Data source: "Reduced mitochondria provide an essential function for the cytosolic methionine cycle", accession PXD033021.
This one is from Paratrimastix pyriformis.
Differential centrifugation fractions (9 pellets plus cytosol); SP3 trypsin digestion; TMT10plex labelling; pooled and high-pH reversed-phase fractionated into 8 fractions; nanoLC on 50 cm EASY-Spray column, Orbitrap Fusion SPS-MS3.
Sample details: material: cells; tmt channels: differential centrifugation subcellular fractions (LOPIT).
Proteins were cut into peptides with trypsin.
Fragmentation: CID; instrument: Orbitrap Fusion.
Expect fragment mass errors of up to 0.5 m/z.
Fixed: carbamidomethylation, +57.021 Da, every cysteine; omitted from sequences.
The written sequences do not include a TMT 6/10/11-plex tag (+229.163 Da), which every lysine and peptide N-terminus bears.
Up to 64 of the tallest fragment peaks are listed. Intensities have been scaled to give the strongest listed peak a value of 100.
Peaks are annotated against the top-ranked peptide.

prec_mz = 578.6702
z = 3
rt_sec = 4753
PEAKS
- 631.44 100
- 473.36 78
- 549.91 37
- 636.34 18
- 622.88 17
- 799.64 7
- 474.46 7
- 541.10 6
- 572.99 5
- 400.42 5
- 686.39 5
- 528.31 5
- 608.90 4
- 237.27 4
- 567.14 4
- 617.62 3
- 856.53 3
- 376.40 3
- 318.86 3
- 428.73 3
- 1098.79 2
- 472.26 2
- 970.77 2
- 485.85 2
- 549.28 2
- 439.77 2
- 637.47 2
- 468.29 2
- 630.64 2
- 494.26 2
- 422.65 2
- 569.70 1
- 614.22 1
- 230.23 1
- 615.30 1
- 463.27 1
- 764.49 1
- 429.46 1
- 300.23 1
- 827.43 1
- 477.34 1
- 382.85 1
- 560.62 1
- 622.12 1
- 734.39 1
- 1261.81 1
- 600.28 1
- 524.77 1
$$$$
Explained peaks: 376.40: y(1) +K, 473.36: y(2) +P, 237.27: y(2) 2+, 636.34: y(3) +Y, 318.86: y(3) 2+, 528.31: b(3) +QAV, 686.39: b(5) +SA, 799.64: b(6) +L, 400.42: b(6) 2+, 856.53: b(7) +G, 428.73: b(7) 2+, 1098.79: b(9) +NQ, 549.91: b(9) 2+, 631.44: b(10) 2+ +Y, 541.10: b(9)-H2O 2+, 572.99: precursor-H2O 3+, 474.46: y(2) 13C, 637.47: y(3) 13C
Possible sequences: {"QAVSALGNQYPK": "high"}
Mods: only the fixed ones
Precursor error: +0.6 ppm
Explained intensity: 82%
Cleavages seen: 7 of 11
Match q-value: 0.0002
Taxon: Paratrimastix pyriformis
Order not fixed by the main ion series: Q1-V3, S4-A5, N8-Q9